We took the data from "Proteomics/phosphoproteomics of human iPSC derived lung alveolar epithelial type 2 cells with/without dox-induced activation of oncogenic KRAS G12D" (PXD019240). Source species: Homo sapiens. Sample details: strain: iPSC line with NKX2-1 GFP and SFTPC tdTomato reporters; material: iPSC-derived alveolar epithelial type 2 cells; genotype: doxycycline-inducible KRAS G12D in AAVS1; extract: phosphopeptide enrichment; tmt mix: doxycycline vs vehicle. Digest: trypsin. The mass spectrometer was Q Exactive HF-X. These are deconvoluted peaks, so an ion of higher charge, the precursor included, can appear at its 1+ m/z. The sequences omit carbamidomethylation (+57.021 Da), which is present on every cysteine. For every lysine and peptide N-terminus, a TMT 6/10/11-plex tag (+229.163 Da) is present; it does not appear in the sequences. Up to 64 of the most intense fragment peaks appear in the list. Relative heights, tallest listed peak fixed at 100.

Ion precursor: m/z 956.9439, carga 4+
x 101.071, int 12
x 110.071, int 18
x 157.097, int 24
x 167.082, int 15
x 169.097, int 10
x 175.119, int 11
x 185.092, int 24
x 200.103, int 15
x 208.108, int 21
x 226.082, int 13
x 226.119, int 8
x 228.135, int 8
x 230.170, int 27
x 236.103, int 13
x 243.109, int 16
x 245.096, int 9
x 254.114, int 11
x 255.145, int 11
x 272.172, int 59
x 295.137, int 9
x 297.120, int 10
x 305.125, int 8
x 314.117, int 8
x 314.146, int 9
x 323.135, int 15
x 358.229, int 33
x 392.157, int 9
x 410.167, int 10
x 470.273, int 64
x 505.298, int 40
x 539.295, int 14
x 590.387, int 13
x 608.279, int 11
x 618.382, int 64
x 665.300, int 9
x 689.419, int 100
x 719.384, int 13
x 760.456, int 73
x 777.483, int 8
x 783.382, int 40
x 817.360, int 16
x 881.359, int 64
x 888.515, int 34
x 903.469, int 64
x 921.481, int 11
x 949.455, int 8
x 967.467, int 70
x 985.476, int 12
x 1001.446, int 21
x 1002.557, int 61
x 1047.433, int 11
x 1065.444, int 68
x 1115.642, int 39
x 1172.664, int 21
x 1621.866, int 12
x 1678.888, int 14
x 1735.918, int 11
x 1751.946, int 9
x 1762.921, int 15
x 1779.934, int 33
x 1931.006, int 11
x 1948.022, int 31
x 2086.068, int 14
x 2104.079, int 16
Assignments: y1 = 175.119 | y2 = 272.172 | y4 = 470.273 | y7 = 881.359 | y9 = 1065.444 | b1 = 358.229 | b2 = 505.298 | b3 = 618.382 | b4 = 689.419 | b5 = 760.456 | b6 = 888.515 | b7 = 1002.557 | b8 = 1115.642 | b9 = 1172.664 | b14 = 1621.866 | b15 = 1678.888 | b16 = 1779.934 | b18 = 1948.022 | y2-NH3 = 255.145 | y5-H3PO4 = 539.295 | y7-H3PO4 = 783.382 | y7-CH4SO = 817.360 | y9-H3PO4 = 967.467 | y9-CH4SO = 1001.446 | y9-H2O = 1047.433 | b16-NH3 = 1762.921 | b18-NH3 = 1931.006 | b20-H3PO4 = 2104.079 | a3 = 590.387 | a16 = 1751.946 | PS-CO internal = 157.097 | PS-H2O internal = 167.082 | PA internal = 169.097 | PS internal = 185.092 | AQ internal = 200.103 | GPA internal = 226.119 | NL internal = 228.135 | QN internal = 243.109 | PM[Oxidation] internal = 245.096 | AQN internal = 314.146 | immonium Q = 101.071 | immonium H = 110.071 | whole tag = 230.170
What it could be:
1. QFIAAQNLGPASGHGTPASS[Phospho]PSSSSLPSPM[Oxidation]S[Phospho]PTPR: about even
2. QFIAAQNLGPASGHGTPAS[Phospho]SPSSSSLPSPM[Oxidation]S[Phospho]PTPR: less likely
3. QFIAAQNLGPASGHGTPASSPSSSS[Phospho]LPSPM[Oxidation]S[Phospho]PTPR: less likely
4. QFIAAQNLGPASGHGTPASSPSSS[Phospho]SLPSPM[Oxidation]S[Phospho]PTPR: less likely